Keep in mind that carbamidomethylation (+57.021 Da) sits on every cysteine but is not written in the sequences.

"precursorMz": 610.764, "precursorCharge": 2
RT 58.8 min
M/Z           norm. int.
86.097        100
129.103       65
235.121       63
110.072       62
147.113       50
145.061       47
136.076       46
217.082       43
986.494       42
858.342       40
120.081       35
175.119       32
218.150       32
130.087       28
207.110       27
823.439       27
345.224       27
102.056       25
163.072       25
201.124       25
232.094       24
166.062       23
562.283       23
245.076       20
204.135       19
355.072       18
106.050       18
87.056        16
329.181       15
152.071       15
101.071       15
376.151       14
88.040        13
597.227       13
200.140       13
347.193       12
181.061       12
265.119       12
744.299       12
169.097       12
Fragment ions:
ion	m/z
y1 +S	106.050
y2 +G	163.072
b6	597.227
b7 +F	744.299
b8 +N	858.342
y1-H2O	88.040
y2-H2O	145.061
y3-H2O	232.094
imm. L/I	86.097
imm. N	87.056
imm. E	102.056
imm. H	110.072
imm. F	120.081
Best candidate: ADSHGEFNLSGS, probability 90%
Mods: none; Monoisotopic mass: 1219.5105 Da; Share of listed intensity explained: 37%; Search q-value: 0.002; Species: Caenorhabditis elegans; Measured neutral mass: 1219.513 Da; Specificity: one end was not made by the enzyme

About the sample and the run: The study covers Caenorhabditis elegans and Homo sapiens. Digest: trypsin. Spectra were recorded on Q Exactive HF using HCD fragmentation.